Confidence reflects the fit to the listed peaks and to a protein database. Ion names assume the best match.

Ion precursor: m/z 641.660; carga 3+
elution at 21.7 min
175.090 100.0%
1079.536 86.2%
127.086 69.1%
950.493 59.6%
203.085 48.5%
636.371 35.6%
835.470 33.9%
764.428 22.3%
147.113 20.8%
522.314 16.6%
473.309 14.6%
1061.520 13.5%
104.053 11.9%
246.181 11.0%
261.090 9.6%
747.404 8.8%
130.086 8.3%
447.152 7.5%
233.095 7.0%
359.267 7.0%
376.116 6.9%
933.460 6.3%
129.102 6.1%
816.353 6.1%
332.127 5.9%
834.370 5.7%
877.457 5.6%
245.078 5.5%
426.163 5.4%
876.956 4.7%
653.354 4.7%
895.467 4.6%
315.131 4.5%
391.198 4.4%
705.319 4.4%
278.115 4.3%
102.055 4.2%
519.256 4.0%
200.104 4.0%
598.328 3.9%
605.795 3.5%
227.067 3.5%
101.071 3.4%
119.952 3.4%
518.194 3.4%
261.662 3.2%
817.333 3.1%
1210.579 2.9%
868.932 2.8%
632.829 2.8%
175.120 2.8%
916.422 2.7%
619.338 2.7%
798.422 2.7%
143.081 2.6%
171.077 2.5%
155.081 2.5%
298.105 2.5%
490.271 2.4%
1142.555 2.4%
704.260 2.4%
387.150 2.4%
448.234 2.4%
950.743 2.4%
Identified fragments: 522.314 is y4 | 104.053 is immonium M | 877.457 is y16(2+) M+1 | 876.956 is y16(2+) | 653.354 is y5 | 895.467 is y8 | 102.055 is immonium E | 200.104 is a3 | 598.328 is b6 | 605.795 is y11-H2O(2+) | 101.071 is immonium Q | 261.662 is y4(2+) | 1210.579 is y11-H2O | 175.120 is y1 | 143.081 is a2 | 171.077 is b2 | 1142.555 is b12 | 448.234 is y8(2+)
Proposed peptides:
1. (+26)-SGGTIRPGFEGGQMPLHR: very low
Measured neutral mass: 1921.958 Da

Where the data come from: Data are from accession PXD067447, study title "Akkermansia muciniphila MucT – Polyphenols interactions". Organism: Akkermansia muciniphila ATCC BAA-835. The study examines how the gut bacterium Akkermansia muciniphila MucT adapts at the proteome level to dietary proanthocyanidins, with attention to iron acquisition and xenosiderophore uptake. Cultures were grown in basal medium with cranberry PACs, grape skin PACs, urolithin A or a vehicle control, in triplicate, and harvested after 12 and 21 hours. The sample: strain: MucT (ATCC BAA-835); material: cells; medium: basal medium; treatment: vehicle control; time: 21 h. Proteins were digested with trypsin. MS2 spectra: HCD, acquired on Orbitrap Exploris 480.